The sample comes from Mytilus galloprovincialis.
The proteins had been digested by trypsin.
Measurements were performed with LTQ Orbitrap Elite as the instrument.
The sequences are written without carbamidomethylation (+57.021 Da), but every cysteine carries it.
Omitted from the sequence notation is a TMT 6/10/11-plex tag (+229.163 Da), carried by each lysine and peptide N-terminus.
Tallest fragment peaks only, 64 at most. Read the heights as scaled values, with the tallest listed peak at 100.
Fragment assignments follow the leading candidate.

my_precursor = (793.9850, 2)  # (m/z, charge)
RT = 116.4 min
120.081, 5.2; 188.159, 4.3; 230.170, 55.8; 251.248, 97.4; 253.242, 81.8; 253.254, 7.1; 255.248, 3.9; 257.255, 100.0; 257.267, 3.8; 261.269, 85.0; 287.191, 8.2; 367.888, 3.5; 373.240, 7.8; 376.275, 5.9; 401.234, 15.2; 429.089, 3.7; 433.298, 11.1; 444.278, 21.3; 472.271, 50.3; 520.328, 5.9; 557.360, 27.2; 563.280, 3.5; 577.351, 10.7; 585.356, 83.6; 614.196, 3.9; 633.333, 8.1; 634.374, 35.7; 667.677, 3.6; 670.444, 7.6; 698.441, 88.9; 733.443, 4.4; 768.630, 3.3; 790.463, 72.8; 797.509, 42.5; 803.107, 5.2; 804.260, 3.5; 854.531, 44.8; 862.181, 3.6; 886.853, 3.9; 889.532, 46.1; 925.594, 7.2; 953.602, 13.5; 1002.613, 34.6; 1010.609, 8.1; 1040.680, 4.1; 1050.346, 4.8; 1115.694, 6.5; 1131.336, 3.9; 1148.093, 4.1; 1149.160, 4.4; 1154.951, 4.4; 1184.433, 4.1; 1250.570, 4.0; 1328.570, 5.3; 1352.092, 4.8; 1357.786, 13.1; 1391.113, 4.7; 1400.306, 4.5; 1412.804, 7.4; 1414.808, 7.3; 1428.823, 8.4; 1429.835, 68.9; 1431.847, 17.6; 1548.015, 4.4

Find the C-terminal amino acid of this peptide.
K, that is, lysine.

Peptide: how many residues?
It has 13 residues.

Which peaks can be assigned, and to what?
y1+ = 376.275 | y2+ = 433.298 | y3+ = 520.328 | y4+ = 577.351 | y5+ = 634.374 | y6+ = 733.443 | y7+ = 790.463 | y8+ = 889.532 | y9+ = 1002.613 | y10+ = 1115.694 | b1+ = 287.191 | b2+ = 401.234 | b3+ = 472.271 | b4+ = 585.356 | b5+ = 698.441 | b6+ = 797.509 | b7+ = 854.531 | b8+ = 953.602 | a2+ = 373.240 | a3+ = 444.278 | a4+ = 557.360 | a5+ = 670.444 | intact tag = 230.170

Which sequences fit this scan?
GNALLVGVGGSGK - 99%

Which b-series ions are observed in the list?
b1, b2, b3, b4, b5, b6, b7 and b8.

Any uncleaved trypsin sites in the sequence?
Missed cleavages: none.